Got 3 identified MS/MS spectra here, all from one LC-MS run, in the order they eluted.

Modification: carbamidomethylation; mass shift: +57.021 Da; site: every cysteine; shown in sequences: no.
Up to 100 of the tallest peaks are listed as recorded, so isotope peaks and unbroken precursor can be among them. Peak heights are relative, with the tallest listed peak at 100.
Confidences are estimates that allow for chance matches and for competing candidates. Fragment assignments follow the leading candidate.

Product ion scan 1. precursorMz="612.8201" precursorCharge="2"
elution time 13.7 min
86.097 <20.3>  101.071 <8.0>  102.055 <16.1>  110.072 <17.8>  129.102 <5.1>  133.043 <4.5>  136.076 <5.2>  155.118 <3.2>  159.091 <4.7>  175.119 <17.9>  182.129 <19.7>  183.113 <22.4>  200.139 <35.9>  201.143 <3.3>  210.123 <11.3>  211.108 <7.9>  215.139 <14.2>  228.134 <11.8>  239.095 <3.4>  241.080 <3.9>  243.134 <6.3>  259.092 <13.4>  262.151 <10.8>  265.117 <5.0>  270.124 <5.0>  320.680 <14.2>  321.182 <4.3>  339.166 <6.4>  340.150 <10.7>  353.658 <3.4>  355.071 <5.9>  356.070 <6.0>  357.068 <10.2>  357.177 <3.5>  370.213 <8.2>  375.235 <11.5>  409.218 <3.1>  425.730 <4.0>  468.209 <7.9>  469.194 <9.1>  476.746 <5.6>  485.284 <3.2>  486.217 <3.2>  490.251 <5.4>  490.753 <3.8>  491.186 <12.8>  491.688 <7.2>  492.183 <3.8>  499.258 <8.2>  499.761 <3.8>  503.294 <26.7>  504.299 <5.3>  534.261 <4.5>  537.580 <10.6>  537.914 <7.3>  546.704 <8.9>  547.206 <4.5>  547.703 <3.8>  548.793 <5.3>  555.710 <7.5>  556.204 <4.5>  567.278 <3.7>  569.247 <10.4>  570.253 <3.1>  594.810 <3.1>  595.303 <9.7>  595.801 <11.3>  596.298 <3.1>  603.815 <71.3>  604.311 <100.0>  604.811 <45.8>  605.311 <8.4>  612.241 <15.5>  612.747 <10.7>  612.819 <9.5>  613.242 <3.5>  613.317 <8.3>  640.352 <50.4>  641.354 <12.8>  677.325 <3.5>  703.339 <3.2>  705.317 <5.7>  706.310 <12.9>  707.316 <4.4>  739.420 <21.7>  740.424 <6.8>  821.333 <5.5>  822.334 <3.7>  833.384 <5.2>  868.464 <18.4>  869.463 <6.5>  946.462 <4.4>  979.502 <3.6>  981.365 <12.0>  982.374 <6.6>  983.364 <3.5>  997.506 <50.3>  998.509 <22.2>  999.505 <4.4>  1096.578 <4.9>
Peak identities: y1 +R (175.119), y2 +S (262.151), y3 +L (375.235), y4 +Q (503.294), y5 +H (640.352), y5++ (320.680), y6 +V (739.420), y6++ (370.213), y7 +E (868.464), y8 +E (997.506), y8++ (499.258), y9 +V (1096.578), y9++ (548.793), b2 +QV (228.134), b3 +E (357.177), b4 +E (486.217), y4-H2O (485.284), y7-H2O++ (425.730), y8-H2O (979.502), y8-H2O++ (490.251), b2-H2O (210.123), b2-NH3 (211.108), b3-H2O (339.166), b3-NH3 (340.150), b4-H2O (468.209), b4-NH3 (469.194), b5-H2O (567.278), b6-NH3 (705.317), b7-NH3 (833.384), b8-NH3 (946.462), a1 (101.071), a2 (200.139), p-H2O++ (603.815), p-NH3++ (604.311), p++ (612.819), int(EE-H2O) (241.080), int(EE) (259.092), Imm-L/I (86.097), Imm-E (102.055), Imm-H (110.072), a2 isotope (201.143), y5++ isotope (321.182), y8-H2O++ isotope (490.753), y8++ isotope (499.761), y4 isotope (504.299), p-NH3++ isotope (604.811), p-NH3++ 2nd isotope (605.311), p++ isotope (613.317), y5 isotope (641.354), y6 isotope (740.424), y7 isotope (869.463), y8 isotope (998.509), y8 2nd isotope (999.505)
Putative peptide: QVEEVHQLSR
Assignment confidence: 99%
Mods: none
Formula: C51H85N17O18
Monoisotopic mass: 1223.6258 Da
Bond coverage: 9 of 9
Protein match: Diablo IAP-binding mitochondrial protein (DIABLO, Q9NR28)
Order taken from the database: none
Further peaks fit a co-eluting peptide: LECDHCSFR (2+), giving b2 (243.134), y3 (409.218), y4 (569.247), y5 (706.310), y6 (821.333), y7 (981.365)

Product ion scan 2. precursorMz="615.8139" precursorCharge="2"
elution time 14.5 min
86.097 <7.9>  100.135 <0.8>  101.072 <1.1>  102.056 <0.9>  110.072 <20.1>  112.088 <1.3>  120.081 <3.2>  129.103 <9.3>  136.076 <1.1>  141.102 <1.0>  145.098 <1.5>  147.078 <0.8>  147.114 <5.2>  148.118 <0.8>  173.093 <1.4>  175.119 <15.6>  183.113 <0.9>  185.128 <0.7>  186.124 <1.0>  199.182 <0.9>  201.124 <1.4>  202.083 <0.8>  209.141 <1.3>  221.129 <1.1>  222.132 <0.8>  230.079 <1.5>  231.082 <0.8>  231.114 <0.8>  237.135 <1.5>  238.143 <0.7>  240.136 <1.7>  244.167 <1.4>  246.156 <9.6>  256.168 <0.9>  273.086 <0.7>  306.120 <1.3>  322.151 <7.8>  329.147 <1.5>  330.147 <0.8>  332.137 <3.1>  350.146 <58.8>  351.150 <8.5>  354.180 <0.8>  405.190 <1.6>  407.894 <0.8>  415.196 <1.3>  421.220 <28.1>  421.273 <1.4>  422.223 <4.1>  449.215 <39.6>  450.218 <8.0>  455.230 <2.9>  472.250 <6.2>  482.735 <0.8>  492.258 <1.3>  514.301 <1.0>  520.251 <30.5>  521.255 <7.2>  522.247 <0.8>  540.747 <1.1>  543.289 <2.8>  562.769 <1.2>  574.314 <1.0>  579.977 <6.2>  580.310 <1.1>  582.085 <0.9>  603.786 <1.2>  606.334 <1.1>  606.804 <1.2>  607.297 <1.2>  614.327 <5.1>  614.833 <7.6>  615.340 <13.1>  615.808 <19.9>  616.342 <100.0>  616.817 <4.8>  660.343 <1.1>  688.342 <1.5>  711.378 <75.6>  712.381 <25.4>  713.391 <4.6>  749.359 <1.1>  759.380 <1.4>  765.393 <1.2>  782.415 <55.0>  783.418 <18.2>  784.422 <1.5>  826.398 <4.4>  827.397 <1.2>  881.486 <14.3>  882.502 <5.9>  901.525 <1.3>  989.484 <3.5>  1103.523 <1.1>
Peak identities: y1 +R (175.119), y2 +A (246.156), y4 +PE (472.250), y5 +A (543.289), y7 +PA (711.378), y8 +A (782.415), y9 +V (881.486), b3 +[Gln->pyro-Glu]-QTH (350.146), b4 +V (449.215), b5 +A (520.251), b7 +PA (688.342), b8 +A (759.380), y4-NH3 (455.230), y8-NH3 (765.393), b3-H2O (332.137), a3 (322.151), a4 (421.220), a5 (492.258), a7 (660.343), p-H2O++ (606.804), p-NH3++ (607.297), int(HV-CO) (209.141), int(HV) (237.135), int(APA) (240.136), Imm-Q (101.072), Imm-E (102.056), Imm-H (110.072), Imm-R-NH3 (112.088), b3 isotope (351.150), a4 isotope (422.223), b4 isotope (450.218), b5 isotope (521.255), y7 isotope (712.381), y7 2nd isotope (713.391), y8 isotope (783.418), y8 2nd isotope (784.422)
Putative peptide: [Gln->pyro-Glu]-QTHVAPAAPEAR
Assignment confidence: 99%
Mods: cyclisation to pyroglutamate on the N-terminus
Formula: C53H83N17O17
Monoisotopic mass: 1229.6153 Da
Bond coverage: 7 of 11
Protein match: Nuclear receptor subfamily 0 group B member 1 (NR0B1, P51843)
Order taken from the database: Q1-H3, P6-A7, P9-E10

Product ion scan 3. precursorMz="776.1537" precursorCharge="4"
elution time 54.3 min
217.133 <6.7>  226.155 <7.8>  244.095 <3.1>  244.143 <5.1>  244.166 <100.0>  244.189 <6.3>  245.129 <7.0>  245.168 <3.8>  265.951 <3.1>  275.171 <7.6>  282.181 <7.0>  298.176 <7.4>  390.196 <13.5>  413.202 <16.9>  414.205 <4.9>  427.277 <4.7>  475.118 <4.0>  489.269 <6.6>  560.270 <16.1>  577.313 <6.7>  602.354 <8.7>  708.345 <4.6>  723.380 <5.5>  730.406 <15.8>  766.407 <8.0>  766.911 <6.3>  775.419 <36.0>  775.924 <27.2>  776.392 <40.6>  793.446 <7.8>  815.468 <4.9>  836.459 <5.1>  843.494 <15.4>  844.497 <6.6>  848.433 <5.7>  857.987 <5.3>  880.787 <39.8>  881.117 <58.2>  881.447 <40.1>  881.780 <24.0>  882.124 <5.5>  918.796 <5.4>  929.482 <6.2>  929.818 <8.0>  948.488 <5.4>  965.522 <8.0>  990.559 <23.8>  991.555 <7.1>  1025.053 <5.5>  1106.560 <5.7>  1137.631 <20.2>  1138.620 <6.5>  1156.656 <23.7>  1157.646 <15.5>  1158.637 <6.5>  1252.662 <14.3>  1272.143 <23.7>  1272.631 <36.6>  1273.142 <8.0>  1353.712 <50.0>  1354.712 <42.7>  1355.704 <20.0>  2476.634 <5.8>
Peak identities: y3 +AGK (275.171), y4 +D (390.196), y5 +V (489.269), y6 +L (602.354), y7 +Q (730.406), y8 +L (843.494), y9 +F (990.559), y10 +F (1137.631), y11 +D (1252.662), y12 +T (1353.712), y14-H2O++ (766.407), int(DAG) (244.095), int(PVT) (298.176), int(PVTD) (413.202), int(PVTDF) (560.270), int(PVTD) isotope (414.205), y14-H2O++ isotope (766.911), y8 isotope (844.497), y9 isotope (991.555), y12 isotope (1354.712), y12 2nd isotope (1355.704)
Putative peptide: M[Oxidation]AERLANQFAIYKPVTDFFLQLVDAGK
Assignment confidence: 90%
Mods: oxidation on M1
Formula: C143H221N35O40S
Monoisotopic mass: 3100.6056 Da
Bond coverage: 10 of 26
Protein match: Leucine-rich PPR motif-containing protein, mitochondrial (LRPPRC, P42704)
Order taken from the database: M1-V15, A25-K27

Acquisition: The biological material was derived from Homo sapiens. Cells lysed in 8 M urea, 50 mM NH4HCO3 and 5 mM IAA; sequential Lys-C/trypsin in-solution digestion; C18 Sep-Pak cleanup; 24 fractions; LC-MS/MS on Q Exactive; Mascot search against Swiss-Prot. MS/MS fragmentation: HCD.